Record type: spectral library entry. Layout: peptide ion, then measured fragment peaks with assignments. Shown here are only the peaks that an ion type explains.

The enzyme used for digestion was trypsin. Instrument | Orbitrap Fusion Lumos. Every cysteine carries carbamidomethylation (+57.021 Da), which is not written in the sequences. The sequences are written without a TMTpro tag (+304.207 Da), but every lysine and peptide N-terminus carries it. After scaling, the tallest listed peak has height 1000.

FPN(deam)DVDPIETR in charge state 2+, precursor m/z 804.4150
<peaks>
* 276.166|156 = y2
* 305.214|71 = cleaved tag
* 328.114|18 = int. PN(deam)D
* 340.187|27 = int. PIE
* 388.182|17 = y3-NH3
* 424.288|115 = a1
* 452.283|304 = b1
* 542.208|80 = int. PN(deam)DVD
* 597.332|13 = y5-H2O
* 598.320|42 = y5-NH3
* 615.345|1000 = y5
* 664.362|76 = b3
* 730.374|17 = y6
* 779.390|50 = b4
* 829.442|100 = y7
* 944.466|170 = y8
* 993.484|190 = b6
* 1041.481|15 = y9-H2O
* 1059.489|53 = y9
* 1138.545|13 = y10-H2O
* 1139.529|14 = y10-NH3
* 1156.547|152 = y10
</peaks>
P(correct): 0.99

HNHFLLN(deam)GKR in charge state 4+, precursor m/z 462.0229
<peaks>
* 110.071|657 = immonium H
* 221.640|150 = b1++
* 224.114|62 = int. NH-CO
* 233.165|70 = int. FL-CO
* 252.109|112 = int. NH
* 261.160|61 = int. FL
* 278.661|160 = b2++
* 285.134|84 = int. HF
* 305.214|161 = cleaved tag
* 332.724|1000 = y3++
* 338.677|264 = b3-NH3++
* 347.190|498 = b3++
* 390.238|508 = y4++
* 412.211|176 = b4-NH3++
* 414.277|221 = a1
* 420.725|351 = b4++
* 442.273|511 = b1
* 446.780|182 = y5++
* 503.322|457 = y6++
* 528.320|132 = a2
* 556.315|697 = b2
* 576.856|646 = y7++
* 645.385|126 = y8++
* 676.347|204 = b3-NH3
* 693.374|94 = b3
* 702.405|94 = y9++
* 779.468|48 = y4
* 892.554|21 = y5
</peaks>
P(correct): 0.99